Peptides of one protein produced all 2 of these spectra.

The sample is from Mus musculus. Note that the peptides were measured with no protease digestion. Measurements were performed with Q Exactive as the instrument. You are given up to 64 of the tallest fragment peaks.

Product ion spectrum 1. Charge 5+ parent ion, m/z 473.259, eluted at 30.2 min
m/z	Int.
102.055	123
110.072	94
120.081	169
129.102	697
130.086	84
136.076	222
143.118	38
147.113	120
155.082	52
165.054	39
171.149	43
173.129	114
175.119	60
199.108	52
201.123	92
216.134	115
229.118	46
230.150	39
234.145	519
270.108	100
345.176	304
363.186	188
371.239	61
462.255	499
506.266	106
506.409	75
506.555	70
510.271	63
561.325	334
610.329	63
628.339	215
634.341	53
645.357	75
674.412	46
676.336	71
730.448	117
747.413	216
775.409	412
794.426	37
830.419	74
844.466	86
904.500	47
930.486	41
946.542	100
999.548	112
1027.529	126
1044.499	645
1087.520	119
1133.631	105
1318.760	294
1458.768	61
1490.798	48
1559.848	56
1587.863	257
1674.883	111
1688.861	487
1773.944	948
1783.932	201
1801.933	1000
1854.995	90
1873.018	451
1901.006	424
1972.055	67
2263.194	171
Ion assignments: 102.055 = imm(E), 120.081 = imm(F), 129.102 = y1-H2O, 130.086 = y1-NH3, 147.113 = y1, 155.082 = int. PG, 201.123 = int. VE-CO, 216.134 = y2-H2O, 229.118 = int. VE, 230.150 = int. KT, 234.145 = y2, 270.108 = int. PGD, 345.176 = y3-H2O, 363.186 = y3, 462.255 = y4, 561.325 = y5, 610.329 = b5-H2O, 628.339 = b5, 634.341 = b17^3+, 674.412 = y6, 747.413 = a6, 775.409 = b6, 794.426 = y15^2+, 904.500 = y8, 1044.499 = b9, 1133.631 = y10, 1318.760 = y12, 1458.768 = b13, 1490.798 = y14, 1587.863 = y15, 1688.861 = b15, 1773.944 = a16, 1783.932 = b16-H2O, 1801.933 = b16, 1873.018 = a17, 1901.006 = b17, 2263.194 = y20
Best hit: VDRKEFPGDGKTKTEIVVESK (high)

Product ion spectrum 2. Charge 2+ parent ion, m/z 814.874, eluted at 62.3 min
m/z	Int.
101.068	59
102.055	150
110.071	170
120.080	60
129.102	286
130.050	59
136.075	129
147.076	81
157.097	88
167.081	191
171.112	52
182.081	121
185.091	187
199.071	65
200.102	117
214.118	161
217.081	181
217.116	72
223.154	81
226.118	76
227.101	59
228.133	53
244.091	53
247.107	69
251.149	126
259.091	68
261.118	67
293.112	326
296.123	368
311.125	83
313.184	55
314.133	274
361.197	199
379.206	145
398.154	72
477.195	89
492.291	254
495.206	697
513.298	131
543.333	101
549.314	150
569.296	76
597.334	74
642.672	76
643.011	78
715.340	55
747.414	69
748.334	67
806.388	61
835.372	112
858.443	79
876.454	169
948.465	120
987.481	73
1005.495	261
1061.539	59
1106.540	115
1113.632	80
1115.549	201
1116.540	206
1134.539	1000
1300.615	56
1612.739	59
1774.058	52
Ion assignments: 102.055 = imm(E), 110.071 = imm(H), 136.075 = imm(Y), 157.097 = int. PS-CO, 167.081 = int. PS-H2O, 171.112 = int. IG, 182.081 = y1, 185.091 = int. PS, 199.071 = int. SE-H2O, 217.081 = int. SE, 223.154 = a2, 227.101 = int. EP, 251.149 = b2, 259.091 = int. EE, 293.112 = y2-H2O, 296.123 = int. EPS-H2O, 311.125 = y2, 314.133 = int. EPS, 361.197 = b3-H2O, 379.206 = b3, 398.154 = y3, 477.195 = y4-H2O, 492.291 = b4, 495.206 = y4, 549.314 = b5, 747.414 = b7, 858.443 = b8-H2O, 876.454 = b8, 987.481 = b9-H2O, 1005.495 = b9, 1106.540 = a10, 1134.539 = b10, 1300.615 = b12-H2O
Best hit: HIQIGPTEEEPSEY (high)

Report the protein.
Synemin (Synm, Q70IV5).